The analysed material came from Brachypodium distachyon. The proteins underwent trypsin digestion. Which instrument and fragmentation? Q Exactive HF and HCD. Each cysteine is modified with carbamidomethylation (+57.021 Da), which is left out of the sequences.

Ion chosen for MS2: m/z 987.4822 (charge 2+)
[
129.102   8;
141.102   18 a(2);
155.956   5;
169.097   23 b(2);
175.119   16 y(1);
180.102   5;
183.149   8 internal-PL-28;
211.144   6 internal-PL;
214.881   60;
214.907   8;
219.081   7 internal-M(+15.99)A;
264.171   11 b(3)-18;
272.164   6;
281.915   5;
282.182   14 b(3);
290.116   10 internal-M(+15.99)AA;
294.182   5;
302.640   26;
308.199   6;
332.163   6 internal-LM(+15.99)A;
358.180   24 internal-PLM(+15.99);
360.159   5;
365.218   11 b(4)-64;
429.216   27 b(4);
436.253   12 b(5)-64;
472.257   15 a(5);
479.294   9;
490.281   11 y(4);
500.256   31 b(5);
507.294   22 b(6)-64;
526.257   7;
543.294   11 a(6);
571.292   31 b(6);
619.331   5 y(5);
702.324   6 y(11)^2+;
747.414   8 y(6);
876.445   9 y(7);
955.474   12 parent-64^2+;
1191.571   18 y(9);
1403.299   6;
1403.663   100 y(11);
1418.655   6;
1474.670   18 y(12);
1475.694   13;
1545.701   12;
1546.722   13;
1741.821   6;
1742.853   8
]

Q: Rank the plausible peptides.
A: APLM(+15.99)AAPDWEEKEMALR
Conf.: 99%
Alternative assignments: none found

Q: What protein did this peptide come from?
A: Uncharacterized protein (LOC100827723, I1IQE0), residues 155 to 171.